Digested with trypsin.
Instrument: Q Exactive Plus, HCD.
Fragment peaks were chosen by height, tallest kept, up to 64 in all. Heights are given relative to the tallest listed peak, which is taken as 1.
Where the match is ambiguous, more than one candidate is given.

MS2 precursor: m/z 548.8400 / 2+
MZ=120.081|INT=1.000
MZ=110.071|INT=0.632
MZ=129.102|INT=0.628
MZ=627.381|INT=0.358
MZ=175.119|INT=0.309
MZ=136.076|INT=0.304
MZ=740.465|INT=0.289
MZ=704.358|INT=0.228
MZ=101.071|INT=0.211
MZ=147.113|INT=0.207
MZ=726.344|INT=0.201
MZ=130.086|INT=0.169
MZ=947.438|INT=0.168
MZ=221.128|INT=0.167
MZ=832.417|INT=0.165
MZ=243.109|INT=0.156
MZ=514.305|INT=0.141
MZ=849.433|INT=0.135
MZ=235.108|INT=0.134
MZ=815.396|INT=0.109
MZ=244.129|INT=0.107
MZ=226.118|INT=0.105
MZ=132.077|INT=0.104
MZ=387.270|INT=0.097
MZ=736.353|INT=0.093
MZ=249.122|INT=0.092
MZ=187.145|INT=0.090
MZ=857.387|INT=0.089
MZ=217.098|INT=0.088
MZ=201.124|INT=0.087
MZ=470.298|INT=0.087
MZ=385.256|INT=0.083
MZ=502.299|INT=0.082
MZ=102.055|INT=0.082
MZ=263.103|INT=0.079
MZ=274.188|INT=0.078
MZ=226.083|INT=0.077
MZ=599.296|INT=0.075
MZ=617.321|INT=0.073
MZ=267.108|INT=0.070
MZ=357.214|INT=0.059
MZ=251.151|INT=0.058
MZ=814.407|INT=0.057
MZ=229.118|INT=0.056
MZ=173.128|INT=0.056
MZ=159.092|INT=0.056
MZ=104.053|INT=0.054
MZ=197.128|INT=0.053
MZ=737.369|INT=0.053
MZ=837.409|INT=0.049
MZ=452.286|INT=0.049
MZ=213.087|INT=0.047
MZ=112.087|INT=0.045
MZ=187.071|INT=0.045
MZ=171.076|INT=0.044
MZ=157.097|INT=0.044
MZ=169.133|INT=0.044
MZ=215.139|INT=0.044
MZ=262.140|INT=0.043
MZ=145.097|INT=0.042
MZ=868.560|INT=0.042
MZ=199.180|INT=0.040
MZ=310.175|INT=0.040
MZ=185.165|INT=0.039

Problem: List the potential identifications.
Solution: LDKIIEPLR (prob. 0.99)

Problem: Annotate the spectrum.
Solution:
- 102.055: imm(E)
- 112.087: imm(R-NH3)
- 175.119: y1
- 201.124: a2
- 229.118: b2
- 357.214: b3
- 385.256: y3
- 452.286: b4-H2O
- 470.298: b4
- 627.381: y5
- 740.465: y6
- 868.560: y7

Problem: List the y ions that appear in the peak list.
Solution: y1, y3, y5, y6 and y7.

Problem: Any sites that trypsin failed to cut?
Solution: 1, C-terminal to K3.